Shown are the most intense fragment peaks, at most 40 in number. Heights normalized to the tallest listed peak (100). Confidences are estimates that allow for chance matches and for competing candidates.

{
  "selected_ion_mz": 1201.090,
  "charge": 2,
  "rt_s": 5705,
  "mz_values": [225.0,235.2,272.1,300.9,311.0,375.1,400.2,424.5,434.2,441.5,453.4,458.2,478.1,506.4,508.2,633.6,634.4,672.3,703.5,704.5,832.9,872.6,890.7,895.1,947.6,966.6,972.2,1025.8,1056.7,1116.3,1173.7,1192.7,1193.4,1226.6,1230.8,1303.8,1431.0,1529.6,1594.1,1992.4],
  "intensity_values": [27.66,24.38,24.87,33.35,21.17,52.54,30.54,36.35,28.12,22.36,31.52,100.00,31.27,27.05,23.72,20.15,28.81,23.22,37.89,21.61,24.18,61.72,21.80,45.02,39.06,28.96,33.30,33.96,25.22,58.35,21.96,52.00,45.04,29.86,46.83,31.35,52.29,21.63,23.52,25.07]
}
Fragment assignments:
y2 +PR: 272.1
y4 +GE: 458.2
y6 +VN(deam): 672.3
y8 +SI: 872.6
y11 +MNL: 1230.8
y13 +TV: 1431.0
y14 +Y: 1594.1
b4: 506.4
b5 +Q: 634.4
b13: 1529.6
y4-NH3: 441.5
b3-H2O: 375.1
b6-H2O: 703.5
Match: YTQLQSSYTVMNLSIVN(deam)GEPR (very likely)
Mods: deamidation on N17
Formula: C104H165N27O36S
Share of listed intensity explained: 38%
Bonds covered: 9 of 20
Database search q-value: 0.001
Observed mass: 2400.165 Da

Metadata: The sample was taken from Deinococcus radiodurans R1 = ATCC 13939 = DSM 20539. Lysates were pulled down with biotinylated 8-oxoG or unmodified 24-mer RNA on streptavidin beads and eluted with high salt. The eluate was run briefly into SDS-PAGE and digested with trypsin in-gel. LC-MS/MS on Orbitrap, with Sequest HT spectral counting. Sample conditions: strain: R1 (ATCC 13939); material: whole-cell lysate; genotype: wild type; treatment: 8-oxoG-modified RNA bait; medium: TGY; time: harvested at OD600 0.8; extract: RNA affinity pull-down eluate. Proteins were proteolysed with trypsin. Fragmentation technique: HCD. Fragments were measured at unit resolution, so match them within 0.5 m/z.